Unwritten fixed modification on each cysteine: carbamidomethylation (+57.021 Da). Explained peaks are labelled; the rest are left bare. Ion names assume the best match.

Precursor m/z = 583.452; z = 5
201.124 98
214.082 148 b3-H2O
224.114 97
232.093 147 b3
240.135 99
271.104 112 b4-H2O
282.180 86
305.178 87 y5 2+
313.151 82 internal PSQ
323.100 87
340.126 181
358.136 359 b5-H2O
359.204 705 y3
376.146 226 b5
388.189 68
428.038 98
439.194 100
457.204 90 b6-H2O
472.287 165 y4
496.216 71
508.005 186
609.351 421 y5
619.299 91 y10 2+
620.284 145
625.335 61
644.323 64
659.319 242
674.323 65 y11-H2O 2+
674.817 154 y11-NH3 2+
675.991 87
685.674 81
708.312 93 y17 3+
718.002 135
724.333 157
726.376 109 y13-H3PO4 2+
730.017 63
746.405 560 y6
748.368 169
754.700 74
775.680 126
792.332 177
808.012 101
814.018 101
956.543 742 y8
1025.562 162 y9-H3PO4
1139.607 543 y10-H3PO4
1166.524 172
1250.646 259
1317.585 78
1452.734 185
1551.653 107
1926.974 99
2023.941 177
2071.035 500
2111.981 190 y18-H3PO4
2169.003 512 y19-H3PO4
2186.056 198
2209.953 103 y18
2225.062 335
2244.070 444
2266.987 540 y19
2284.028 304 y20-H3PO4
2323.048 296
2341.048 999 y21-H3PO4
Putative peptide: SGSGSVGN(+0.98)GSSRY(+79.97)SPSQNS(+79.97)PIHHIPSR
Probability: 0.90
Next best: none
Modifications: deamidation on N8, phosphorylation on Y13 and phosphorylation on S19
Elemental formula: C113H179N39O48P2
Theoretical neutral mass: 2912.2240 Da
Explained intensity: 57%
Bond coverage: 11 of 26
From protein: Bcl-2-associated transcription factor 1 (BCLAF1, Q9NYF8)
Precursor neutral mass: 2912.224 Da
Stretches of unproven order: S1-S3, G4-S5, V6-N8, S11-Q17, N18-S19, P20-I21, P25-R27

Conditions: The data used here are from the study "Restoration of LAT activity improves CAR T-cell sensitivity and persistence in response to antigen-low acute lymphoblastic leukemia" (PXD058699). The sample under study is from Homo sapiens. The digestion used trypsin. Instrument of acquisition: Q Exactive HF-X. Processing: isotope clusters collapsed and converted to charge 1; other peaks left as measured.